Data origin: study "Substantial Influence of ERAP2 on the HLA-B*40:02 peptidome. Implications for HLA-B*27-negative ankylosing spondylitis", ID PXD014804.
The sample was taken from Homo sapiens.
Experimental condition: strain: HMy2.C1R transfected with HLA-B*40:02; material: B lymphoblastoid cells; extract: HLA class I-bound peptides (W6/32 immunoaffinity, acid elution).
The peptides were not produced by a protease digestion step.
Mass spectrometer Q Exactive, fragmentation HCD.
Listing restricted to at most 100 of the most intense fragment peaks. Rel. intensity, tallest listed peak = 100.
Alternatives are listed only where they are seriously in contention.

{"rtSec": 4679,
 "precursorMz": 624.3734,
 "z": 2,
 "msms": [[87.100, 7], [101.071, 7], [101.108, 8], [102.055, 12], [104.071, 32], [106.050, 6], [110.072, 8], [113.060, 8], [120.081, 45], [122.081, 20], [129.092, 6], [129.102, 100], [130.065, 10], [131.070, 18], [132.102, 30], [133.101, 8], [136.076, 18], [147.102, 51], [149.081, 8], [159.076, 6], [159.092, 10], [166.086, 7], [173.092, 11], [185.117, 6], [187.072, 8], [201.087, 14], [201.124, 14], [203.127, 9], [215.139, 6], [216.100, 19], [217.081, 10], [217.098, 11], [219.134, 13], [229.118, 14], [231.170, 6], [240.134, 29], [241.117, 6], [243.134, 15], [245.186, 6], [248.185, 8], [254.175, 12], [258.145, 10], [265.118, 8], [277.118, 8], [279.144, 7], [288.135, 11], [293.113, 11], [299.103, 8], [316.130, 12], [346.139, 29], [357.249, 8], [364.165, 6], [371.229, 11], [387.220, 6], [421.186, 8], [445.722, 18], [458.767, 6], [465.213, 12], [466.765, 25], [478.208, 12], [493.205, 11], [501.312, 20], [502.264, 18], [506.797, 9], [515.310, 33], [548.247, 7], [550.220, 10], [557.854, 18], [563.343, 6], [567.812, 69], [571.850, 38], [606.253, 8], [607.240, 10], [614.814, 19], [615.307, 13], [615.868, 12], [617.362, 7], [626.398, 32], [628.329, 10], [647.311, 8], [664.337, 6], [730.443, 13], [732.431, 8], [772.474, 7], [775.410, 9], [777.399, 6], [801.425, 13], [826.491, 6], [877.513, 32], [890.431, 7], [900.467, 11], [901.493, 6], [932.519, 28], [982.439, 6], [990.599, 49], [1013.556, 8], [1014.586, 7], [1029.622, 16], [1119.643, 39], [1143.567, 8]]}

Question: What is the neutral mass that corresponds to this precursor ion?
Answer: (m/z − 1.00728) × 2 = 1246.732 Da.

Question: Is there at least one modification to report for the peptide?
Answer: No, there is none to report.

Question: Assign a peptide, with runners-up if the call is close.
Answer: {"KEIFLRELIS": "secure, 99%"}

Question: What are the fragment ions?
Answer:
y1	106.050
y2	219.134
y5	617.362
y6	730.443
y7	877.513
y8	990.599
y9	1119.643
b2	258.145
b3	371.229
b7 2+	458.767
b8 2+	515.310
b9 2+	571.850
y2-H2O	201.124
b2-H2O	240.134
b2-NH3	241.117
b8-NH3 2+	506.797
b9-NH3 2+	563.343
a1	101.108
immonium E	102.055
immonium F	120.081

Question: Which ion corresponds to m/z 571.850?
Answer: For m/z 571.850, the assignment is b9 2+: the first 9 residues (KEIFLRELI), charge 2+.

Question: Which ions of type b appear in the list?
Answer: b2, b3, b7, b8 and b9.

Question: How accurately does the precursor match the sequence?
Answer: The calculated m/z comes out at 624.3715, for an error of +3.0 ppm.